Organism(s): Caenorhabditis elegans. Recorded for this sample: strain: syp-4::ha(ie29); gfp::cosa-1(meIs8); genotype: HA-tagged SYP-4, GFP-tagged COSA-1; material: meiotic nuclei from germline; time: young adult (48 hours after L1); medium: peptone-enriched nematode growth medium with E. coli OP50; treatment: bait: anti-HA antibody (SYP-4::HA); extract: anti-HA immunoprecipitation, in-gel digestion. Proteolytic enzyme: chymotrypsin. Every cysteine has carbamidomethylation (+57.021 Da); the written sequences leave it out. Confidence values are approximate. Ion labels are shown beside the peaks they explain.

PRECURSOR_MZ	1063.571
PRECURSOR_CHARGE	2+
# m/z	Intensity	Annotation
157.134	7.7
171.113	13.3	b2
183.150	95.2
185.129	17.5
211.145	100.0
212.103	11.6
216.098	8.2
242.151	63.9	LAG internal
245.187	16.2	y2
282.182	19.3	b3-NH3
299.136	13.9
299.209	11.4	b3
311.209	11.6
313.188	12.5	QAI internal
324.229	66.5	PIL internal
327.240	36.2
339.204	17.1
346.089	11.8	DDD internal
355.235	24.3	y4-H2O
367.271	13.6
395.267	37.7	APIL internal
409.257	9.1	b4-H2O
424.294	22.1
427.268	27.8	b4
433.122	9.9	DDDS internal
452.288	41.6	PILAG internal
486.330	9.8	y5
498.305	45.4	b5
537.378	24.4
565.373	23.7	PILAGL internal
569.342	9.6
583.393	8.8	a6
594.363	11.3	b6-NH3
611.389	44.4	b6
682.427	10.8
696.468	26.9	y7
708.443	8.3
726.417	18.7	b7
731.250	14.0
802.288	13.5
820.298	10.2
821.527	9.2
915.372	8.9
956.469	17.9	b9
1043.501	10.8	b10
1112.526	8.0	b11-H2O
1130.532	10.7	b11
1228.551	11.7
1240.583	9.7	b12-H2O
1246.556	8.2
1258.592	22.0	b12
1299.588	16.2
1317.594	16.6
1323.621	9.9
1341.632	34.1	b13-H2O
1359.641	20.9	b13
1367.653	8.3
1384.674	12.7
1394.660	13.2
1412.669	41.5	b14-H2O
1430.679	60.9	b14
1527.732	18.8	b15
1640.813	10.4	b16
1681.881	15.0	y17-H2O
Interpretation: LGKQAIDDDSSQTAPILAGLL
Est. probability: 0.99
Mods: none | Chemical formula: C92H156N24O33 | Theoretical neutral mass: 2125.1267 Da | Bonds covered: 15 of 20 | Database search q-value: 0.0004 | Taxon: Caenorhabditis elegans